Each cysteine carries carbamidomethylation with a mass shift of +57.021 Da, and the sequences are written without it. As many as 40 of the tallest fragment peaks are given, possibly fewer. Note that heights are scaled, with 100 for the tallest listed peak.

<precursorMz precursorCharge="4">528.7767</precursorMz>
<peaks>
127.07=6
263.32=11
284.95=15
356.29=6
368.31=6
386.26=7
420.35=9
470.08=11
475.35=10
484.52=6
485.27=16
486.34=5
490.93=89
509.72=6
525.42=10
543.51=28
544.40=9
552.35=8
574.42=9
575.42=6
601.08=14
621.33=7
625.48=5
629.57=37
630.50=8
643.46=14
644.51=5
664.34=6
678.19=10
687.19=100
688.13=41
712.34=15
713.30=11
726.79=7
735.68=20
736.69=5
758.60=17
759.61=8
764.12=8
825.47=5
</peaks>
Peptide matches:
1. KAVSVTGPN[Deamidated]GDFVQGEPRPR, very likely, 85%
Intensity explained: 66% | Organism: Toxoplasma gondii
What each peak is: 525.42 [y4], 263.32 [y4++], 356.29 [y6++], 470.08 [y8++], 601.08 [y10++], 629.57 [y11++], 687.19 [y12++], 735.68 [y13++], 490.93 [y13+++], 764.12 [y14++], 509.72 [y14+++], 386.26 [b4], 485.27 [b5], 643.46 [b7], 368.31 [b4-H2O], 625.48 [b7-H2O], 420.35 [y7++ or y11+++], 543.51 [y9++ or y15+++], 486.34 [b5 M+1], 644.51 [b7 M+1]

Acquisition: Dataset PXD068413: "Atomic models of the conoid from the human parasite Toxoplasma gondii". This one is from Toxoplasma gondii. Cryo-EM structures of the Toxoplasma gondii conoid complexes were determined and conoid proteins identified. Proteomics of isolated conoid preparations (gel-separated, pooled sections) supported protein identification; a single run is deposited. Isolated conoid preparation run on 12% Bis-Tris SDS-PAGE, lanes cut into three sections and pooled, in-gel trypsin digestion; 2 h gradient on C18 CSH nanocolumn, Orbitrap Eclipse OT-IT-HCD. The proteins had been digested by trypsin. The instrument used was Orbitrap Eclipse. Low-resolution MS/MS; allow 0.5 m/z on fragment masses.